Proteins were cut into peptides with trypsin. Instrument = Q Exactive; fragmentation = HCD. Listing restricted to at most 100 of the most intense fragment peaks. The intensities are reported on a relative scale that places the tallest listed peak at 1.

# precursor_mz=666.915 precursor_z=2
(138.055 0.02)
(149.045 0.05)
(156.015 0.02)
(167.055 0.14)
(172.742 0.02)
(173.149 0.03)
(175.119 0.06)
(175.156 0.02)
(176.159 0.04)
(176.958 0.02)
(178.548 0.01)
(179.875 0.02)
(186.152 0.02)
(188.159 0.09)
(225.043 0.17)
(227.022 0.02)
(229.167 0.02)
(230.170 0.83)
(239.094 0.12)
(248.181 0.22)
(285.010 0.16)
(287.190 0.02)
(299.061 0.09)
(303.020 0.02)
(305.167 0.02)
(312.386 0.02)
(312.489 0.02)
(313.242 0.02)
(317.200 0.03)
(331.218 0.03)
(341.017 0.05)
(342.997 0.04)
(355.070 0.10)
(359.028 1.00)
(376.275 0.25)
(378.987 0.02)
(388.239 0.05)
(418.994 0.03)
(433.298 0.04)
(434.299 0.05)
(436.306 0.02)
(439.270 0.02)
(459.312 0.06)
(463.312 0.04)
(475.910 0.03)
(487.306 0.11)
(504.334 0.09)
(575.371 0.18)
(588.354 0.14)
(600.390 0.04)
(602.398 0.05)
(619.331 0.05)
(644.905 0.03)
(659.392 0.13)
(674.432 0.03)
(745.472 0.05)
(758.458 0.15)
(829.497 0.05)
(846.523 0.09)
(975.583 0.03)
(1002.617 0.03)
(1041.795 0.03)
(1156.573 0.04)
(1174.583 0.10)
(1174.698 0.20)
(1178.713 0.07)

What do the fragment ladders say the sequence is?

The precursor at m/z 666.915, charge 2+, has a neutral mass of 1331.815 Da.

y series, C-terminal residue first, counted from water plus a proton (19.018):
y1 376.275: +357.257 = K(+229.16)
y2 504.334: +128.059 = Q
y3 575.371: +71.037 = A
y4 674.432: +99.061 = V
y5 745.472: +71.040 = A
y6 846.523: +101.051 = T
y ion 1002.617: +156.094 = perhaps R, or G + V (order unknown)
How far from the last y ion to MH+? 330.21 = T with the terminal +229.16

b ions read from the N-terminal end; the starting point is a proton (1.007):
b1 331.218: +330.211 = T with the terminal +229.16
b2 388.239: +57.021 = G
b3 487.306: +99.067 = V
b4 588.354: +101.048 = T
b5 659.392: +71.038 = A
b6 758.458: +99.066 = V
b7 829.497: +71.039 = A
Between the last b ion and the whole peptide (MH+ - H2O): 485.32 = perhaps K(+229.16) + Q (order unknown)

Result: [TMT6plex]-TGVTAVAQK[TMT6plex], 1331.818 Da (calculated).

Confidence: 0.99
Ion assignments: 376.275 (y1), 504.334 (y2), 575.371 (y3), 674.432 (y4), 745.472 (y5), 846.523 (y6), 1002.617 (y8), 331.218 (b1), 388.239 (b2), 487.306 (b3), 588.354 (b4), 659.392 (b5), 758.458 (b6), 829.497 (b7), 459.312 (a3), 230.170 (intact tag)